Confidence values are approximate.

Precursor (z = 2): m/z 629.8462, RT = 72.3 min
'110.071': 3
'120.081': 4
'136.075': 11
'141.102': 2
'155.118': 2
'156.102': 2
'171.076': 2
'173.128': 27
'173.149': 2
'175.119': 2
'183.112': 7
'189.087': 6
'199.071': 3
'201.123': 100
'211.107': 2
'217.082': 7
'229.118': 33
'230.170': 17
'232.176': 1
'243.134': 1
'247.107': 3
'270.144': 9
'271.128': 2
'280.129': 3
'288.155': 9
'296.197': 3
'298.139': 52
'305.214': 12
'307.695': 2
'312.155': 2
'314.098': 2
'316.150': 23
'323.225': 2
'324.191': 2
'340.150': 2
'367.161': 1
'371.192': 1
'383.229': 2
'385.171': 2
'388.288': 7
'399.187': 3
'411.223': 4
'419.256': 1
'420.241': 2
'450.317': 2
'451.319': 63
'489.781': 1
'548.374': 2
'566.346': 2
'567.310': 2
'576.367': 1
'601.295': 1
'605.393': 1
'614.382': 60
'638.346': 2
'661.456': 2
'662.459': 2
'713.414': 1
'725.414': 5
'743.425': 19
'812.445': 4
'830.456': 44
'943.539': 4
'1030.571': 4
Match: DISLSEYK(tmtpro)
Assignment confidence: very strong, 99%
Modified residues: a TMTpro tag on K8
Calculated monoisotopic mass: 1257.6777 Da
Precursor error: +0.1 ppm
Bonds covered: 6 of 7
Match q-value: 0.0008
Protein's organism: Mus musculus
Measured neutral mass: 1257.678 Da
Stretches of unproven order: D1-I2
Peaks accounted for: 136.075 imm(Y), 189.087 internal-SE-CO, 199.071 internal-SE-H2O, 201.123 a2, 211.107 b2-H2O, 217.082 internal-SE, 229.118 b2, 288.155 a3, 298.139 b3-H2O, 305.214 cleaved tag, 316.150 b3, 411.223 b4-H2O, 451.319 y1, 614.382 y2, 725.414 y3-H2O, 743.425 y3, 812.445 y4-H2O, 830.456 y4, 943.539 y5, 1030.571 y6

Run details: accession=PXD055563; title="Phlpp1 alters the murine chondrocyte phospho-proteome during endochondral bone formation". The sample originates from Mus musculus. Sample details: material: chondrocytes; extract: total protein (unenriched); fraction: 04. Protein cleavage by trypsin. The mass spectrometer used for acquisition was Orbitrap Fusion Lumos.